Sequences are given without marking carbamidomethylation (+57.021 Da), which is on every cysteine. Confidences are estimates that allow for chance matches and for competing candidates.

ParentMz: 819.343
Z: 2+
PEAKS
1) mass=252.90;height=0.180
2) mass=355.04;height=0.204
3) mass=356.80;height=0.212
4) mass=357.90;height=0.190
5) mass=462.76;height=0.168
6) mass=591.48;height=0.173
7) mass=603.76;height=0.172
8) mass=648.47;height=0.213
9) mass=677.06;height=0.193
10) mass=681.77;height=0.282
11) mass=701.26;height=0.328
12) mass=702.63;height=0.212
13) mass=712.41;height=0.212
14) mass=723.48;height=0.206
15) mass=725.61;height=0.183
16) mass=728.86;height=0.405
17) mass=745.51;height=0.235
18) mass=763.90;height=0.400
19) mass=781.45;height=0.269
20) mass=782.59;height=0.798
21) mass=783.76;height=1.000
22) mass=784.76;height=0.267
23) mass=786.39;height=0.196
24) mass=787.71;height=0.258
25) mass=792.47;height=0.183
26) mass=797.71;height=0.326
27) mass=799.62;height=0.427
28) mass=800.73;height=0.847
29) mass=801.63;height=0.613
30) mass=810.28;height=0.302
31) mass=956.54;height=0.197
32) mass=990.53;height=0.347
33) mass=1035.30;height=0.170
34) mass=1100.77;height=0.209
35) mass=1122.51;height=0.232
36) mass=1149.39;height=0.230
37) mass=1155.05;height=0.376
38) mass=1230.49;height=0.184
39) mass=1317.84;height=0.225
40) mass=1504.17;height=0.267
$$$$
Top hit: GEEEASEEESGTEVR, low, 60%
Peak annotations: 648.47 y6, 1122.51 y10, 990.53 b9, 810.28 prec-H2O^2

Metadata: The sample comes from Ceratopteris richardii. Recorded for this sample: run type: fraction series; material: frond extract; extract: native extract, size exclusion chromatography. Enzymatic digestion was performed using trypsin. Data were collected on Orbitrap Fusion. Fragment masses are of low resolution, good to about 0.5 m/z.